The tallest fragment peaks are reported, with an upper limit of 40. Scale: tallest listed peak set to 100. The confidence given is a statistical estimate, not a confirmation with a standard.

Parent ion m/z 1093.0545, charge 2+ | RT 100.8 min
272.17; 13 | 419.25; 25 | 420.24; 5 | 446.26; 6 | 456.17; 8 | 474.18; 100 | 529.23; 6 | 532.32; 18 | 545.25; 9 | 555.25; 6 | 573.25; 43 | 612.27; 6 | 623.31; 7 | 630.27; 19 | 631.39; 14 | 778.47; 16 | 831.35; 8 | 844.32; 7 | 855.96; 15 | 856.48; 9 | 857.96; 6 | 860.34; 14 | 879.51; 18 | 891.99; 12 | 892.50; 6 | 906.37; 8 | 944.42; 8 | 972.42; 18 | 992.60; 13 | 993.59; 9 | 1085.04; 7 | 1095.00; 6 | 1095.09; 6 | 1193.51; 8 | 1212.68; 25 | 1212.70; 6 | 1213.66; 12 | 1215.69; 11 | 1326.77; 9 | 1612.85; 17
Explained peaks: 272.17 y2+ +PR | 419.25 y3+ +F | 532.32 y4+ +L | 631.39 y5+ +V | 778.47 y6+ +F | 879.51 y7+ +T | 992.60 y8+ +I | 1212.68 y10+ +GY | 1612.85 y14+ | 891.99 y16++ +AV | 474.18 b5+ | 573.25 b6+ +V | 630.27 b7+ +G | 860.34 b9+ +DN(deam) | 1193.51 b12+ +IGY | 456.17 b5-H2O+ | 555.25 b6-H2O+ | 612.27 b7-H2O+
Putative peptide: DTDAAVGDN(deam)IGYITFVLFPR (80%); DTDAAVGDNIGYITFVLFPR selected as M+1 (5%)
Protein match: Actin-related protein 2/3 complex subunit 2 (ARPC2, O15144); Residues: 211-230; Protein's organism: Homo sapiens

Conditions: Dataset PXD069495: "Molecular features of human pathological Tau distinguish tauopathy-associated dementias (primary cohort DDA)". The biological material was derived from Homo sapiens. Experimental condition: material: cerebral cortex; clinical group: chronic traumatic encephalopathy; extract: sarkosyl-insoluble fraction. Digestion: trypsin. Data were collected on timsTOF Pro.